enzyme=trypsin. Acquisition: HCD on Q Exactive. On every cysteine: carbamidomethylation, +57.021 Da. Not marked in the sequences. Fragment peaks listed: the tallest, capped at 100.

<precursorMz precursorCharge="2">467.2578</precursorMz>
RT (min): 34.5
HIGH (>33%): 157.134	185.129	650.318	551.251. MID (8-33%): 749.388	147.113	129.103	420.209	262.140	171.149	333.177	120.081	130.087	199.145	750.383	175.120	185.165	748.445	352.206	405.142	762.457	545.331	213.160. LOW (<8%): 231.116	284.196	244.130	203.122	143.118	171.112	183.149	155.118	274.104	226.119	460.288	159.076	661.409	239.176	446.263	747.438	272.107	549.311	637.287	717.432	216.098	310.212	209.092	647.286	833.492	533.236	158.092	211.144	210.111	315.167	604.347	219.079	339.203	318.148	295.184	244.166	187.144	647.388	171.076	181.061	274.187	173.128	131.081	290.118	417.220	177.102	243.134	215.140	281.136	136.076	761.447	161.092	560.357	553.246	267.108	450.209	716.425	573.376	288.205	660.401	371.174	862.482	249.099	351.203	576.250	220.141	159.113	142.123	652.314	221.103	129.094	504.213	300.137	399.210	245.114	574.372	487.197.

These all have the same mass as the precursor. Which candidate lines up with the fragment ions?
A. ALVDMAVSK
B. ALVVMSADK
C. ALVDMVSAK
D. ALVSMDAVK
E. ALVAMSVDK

B, ALVVMSADK. b and y ion matches: 6 for A, 9 for B, 6 for C, 6 for D and 7 for E.

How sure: very strong
Explained peaks:
- 129.10: y1-H2O
- 130.09: y1-NH3
- 131.08: internal SA-CO
- 147.11: y1
- 157.13: a2
- 159.08: internal SA
- 171.15: internal VV-CO
- 185.13: b2
- 185.17: internal LV-CO
- 199.15: internal VV
- 203.12: internal VM-CO
- 213.16: internal LV
- 219.08: internal MS
- 231.12: internal VM
- 244.13: y2-H2O
- 245.11: y2-NH3
- 262.14: y2
- 272.11: internal MSA-H2O
- 274.10: internal SAD
- 284.20: b3
- 290.12: internal MSA
- 300.14: internal VMS-H2O
- 315.17: y3-H2O
- 318.15: internal VMS
- 333.18: y3
- 405.14: internal MSAD
- 417.22: internal VVMS
- 420.21: y4
- 533.24: y5-H2O
- 551.25: y5
- 650.32: y6
- 749.39: y7